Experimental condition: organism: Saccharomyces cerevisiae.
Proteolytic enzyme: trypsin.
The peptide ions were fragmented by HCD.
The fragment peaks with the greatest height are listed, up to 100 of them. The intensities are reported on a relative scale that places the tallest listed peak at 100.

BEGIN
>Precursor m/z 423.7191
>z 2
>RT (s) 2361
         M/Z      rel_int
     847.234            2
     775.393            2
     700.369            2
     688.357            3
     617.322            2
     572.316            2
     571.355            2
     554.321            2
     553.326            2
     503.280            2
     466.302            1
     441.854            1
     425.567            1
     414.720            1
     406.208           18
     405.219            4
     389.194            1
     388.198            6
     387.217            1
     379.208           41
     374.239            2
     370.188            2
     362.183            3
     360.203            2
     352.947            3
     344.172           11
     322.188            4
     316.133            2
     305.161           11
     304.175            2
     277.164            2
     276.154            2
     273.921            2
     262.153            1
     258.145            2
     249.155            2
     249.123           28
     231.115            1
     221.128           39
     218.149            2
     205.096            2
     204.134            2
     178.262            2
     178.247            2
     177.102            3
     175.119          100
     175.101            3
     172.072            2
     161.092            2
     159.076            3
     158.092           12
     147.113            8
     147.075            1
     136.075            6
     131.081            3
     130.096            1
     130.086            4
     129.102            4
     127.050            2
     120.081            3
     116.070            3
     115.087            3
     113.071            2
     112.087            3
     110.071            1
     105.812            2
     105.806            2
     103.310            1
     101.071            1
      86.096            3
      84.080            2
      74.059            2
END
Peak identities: 147.113 [y1 +K], 204.134 [y2 +G], 374.239 [y4 +GL], 503.280 [y5 +E], 617.322 [y6 +N], 688.357 [y7 +A], 775.393 [y8 +S], 388.198 [y8^2+], 159.076 [b2 +AS], 129.102 [y1-18], 130.086 [y1-17], 131.081 [a2], 84.080 [imm(K-17)], 86.096 [imm(L/I)]
Proposed peptide: ASANEGLGK
Confidence in the match: strong
Monoisotopic mass: 845.4243 Da
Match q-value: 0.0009